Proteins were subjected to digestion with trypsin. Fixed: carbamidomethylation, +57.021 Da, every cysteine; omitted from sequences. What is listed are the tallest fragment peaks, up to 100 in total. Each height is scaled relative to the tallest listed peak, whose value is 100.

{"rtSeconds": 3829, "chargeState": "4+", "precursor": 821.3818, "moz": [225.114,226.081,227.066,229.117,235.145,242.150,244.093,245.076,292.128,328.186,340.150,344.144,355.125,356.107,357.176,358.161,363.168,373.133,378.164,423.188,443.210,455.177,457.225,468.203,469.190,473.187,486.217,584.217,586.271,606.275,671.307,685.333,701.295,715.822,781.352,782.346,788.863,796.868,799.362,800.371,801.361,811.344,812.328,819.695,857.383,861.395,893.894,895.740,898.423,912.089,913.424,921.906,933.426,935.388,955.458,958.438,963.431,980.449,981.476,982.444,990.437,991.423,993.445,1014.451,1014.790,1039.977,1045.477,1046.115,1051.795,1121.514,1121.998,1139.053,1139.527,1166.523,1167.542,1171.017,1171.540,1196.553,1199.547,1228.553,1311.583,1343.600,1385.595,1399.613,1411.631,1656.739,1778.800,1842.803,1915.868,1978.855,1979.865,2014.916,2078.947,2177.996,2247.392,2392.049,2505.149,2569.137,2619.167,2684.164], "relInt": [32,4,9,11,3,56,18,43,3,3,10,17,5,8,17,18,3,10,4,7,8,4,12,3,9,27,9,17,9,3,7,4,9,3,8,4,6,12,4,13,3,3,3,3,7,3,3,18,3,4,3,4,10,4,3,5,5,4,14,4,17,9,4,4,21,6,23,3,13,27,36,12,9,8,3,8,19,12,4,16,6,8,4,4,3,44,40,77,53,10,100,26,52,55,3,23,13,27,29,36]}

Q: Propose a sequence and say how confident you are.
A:
- IQDELDLDVYVHGEPERNDM(ox)VQYFGER 0.99

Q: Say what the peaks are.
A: int(DE-H2O) (227.066), int(LD) (229.117), b2 (242.150), int(QD) (244.093), int(DE) (245.076), int(QY) (292.128), int(LDV) (328.186), b3-NH3 (340.150), int(DLD) (344.144), int(QDE-H2O) (355.125), b3 (357.176), int(DEL) (358.161), int(QDE) (373.133), int(DVY) (378.164), int(DLDV) (443.210), int(LDLD) (457.225), b4-H2O (468.203), b4-NH3 (469.190), int(DELD) (473.187), b4 (486.217), y5 (671.307), y11++ (715.822), y6-H2O (781.352), y6-NH3 (782.346), y6 (799.362), y15++ (921.906), y16-CH4SO++ (958.438), y8-CH4SO (981.476), y16++ (990.437), y25+++ (1014.451), y17++ (1039.977), y8 (1045.477), y18++ (1121.514), y19++ (1171.017), y20-CH4SO++ (1196.553), y20++ (1228.553), y13 (1656.739), y15-CH4SO (1778.800), y15 (1842.803), y16-CH4SO (1915.868), y16 (1979.865), y17 (2078.947), y18-CH4SO (2177.996), y21 (2569.137), y22 (2684.164)

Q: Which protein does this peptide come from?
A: 5-methyltetrahydropteroyltriglutamate--homocysteine S-methyltransferase (SMACR_05345, A0A8S8ZWH3), residues 481 to 507.